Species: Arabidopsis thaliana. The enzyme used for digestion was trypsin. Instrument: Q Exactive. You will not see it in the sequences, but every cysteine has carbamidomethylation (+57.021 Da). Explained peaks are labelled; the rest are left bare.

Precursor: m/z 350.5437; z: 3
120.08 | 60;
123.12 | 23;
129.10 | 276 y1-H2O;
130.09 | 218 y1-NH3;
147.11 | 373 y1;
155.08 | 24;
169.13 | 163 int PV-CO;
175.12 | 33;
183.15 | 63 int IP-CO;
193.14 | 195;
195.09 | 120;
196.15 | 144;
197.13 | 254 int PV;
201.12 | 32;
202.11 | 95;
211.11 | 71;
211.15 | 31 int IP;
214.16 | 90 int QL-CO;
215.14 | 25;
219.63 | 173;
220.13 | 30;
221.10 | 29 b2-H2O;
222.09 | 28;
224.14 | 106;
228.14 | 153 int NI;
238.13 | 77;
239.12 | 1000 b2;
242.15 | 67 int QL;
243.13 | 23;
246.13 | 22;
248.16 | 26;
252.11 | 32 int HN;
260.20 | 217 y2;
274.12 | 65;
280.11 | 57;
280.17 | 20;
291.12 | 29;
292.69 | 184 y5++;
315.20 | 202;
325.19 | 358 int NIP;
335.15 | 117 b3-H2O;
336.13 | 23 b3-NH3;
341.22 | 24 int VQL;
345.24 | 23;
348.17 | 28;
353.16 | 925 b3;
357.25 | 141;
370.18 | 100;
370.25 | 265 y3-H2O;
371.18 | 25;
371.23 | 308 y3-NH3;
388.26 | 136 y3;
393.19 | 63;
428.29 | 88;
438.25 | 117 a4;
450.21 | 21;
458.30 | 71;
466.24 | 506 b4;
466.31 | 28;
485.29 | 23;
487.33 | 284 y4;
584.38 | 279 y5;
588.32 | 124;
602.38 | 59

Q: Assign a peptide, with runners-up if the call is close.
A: THNIPVQLK (very strong, 99%)

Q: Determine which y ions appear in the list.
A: y1, y2, y3, y4 and y5.

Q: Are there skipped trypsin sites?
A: Count: 0.